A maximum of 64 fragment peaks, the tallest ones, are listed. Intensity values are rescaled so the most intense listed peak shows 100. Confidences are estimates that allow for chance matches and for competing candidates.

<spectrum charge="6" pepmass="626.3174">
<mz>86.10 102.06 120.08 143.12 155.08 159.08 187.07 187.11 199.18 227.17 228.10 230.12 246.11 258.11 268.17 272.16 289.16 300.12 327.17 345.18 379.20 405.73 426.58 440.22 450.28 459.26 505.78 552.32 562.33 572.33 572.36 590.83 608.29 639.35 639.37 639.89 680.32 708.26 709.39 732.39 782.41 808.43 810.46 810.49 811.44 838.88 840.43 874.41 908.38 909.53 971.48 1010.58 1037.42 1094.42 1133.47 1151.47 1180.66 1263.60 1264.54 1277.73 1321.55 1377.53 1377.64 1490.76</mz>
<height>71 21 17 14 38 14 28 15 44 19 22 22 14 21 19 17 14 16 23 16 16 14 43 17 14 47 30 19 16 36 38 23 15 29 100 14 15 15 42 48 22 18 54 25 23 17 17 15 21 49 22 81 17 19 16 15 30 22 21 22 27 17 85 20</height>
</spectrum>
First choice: ILTVEDHYYEGGIGEAVSSAVVGEPGITVTHLAVNR
ID confidence: 90%
Modified residues: none
Matched intensity: 55%
Cleavages seen: 15 of 35
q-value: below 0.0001
Source protein: Transketolase (TKT, P29401)
Location: 556-591
Organism: Homo sapiens
Measured neutral mass: 3751.861 Da
Residues the ladder does not order: I1-H7, Y9-E10, I13-A16, V17-V22, G23-E24, T30-H31, A33-V34, N35-R36
Identified fragments: 639.37: y12^2, 1377.64: b12, 1010.58: y9, 86.10: L/I immonium, 810.46: y7, 909.53: y8, 732.39: y14^2, 459.26: y4, 199.18: a2, 426.58: y12^3, 572.36: y5, 1180.66: y11, 971.48: b8, 1263.60: b10, 1277.73: y12, 102.06: E immonium, 258.11: GEA internal, 268.17: PGI internal, 808.43: b7, 345.18: AVSS internal, 562.33: y10^2, 680.32: b12-H2O^2, 874.41: b16^2, 187.11: VS internal, 405.73: y7^2, 159.08: SA internal, 289.16: y2

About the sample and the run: The sample is from Homo sapiens. Tryptic digest of 4 µg cell lysate injected directly onto a 2 m, 100 µm i.d. monolithic silica C18 capillary column; 8 h gradient at 500 nL/min; TripleTOF 5600. Sample details: strain: 201B7 induced pluripotent stem cell line (passage 32); material: cell lysate tryptic digest. For digestion, trypsin was used. Data acquired on TripleTOF 5600.